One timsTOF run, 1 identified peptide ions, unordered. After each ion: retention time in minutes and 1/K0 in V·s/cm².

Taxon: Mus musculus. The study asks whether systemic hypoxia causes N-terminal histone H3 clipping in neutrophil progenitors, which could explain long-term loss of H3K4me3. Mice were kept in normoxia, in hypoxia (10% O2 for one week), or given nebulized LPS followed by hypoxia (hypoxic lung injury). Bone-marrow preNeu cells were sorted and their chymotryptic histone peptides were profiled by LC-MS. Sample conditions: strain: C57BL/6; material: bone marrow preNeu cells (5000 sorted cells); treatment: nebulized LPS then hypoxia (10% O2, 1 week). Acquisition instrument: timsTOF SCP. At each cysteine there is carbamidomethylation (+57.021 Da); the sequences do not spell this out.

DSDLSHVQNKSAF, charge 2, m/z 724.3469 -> 1/K0 1.018, RT 14.0 min